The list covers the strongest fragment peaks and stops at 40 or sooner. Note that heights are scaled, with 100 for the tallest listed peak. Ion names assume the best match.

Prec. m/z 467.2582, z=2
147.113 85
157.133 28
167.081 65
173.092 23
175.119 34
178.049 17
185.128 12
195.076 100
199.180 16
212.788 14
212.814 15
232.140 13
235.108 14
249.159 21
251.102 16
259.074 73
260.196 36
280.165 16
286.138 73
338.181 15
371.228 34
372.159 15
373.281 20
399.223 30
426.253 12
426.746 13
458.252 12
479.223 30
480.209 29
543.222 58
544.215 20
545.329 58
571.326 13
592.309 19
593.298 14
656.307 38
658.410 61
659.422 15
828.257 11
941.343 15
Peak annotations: 147.113 (y1+), 259.074 (b2-NH3+), 260.196 (y2+), 286.138 (internal LGD), 372.159 (b3-NH3+), 373.281 (y3+), 399.223 (internal LGDL), 458.252 (parent-H2O++), 543.222 (b5-H2O+), 545.329 (y5+), 656.307 (b6-H2O+), 658.410 (y6+)
Sequence: QM(ox)LGDLIK - 99%
Mods: oxidation on M2; Formula: C40H72N10O13S; Theoretical neutral mass: 932.5001 Da; Share of listed intensity explained: 46%; Bond coverage: 5 of 7; Precursor neutral mass: 932.502 Da

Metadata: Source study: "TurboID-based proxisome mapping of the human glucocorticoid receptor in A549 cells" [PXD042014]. Origin (species): Homo sapiens. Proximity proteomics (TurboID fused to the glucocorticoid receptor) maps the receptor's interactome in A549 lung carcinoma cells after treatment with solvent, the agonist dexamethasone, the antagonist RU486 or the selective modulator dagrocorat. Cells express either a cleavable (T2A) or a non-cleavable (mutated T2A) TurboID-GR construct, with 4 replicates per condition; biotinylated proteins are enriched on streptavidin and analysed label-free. Experimental condition: strain: A549; material: cells; extract: streptavidin pull-down of biotinylated proteins. Enzyme: trypsin. These are HCD spectra acquired on Q Exactive HF.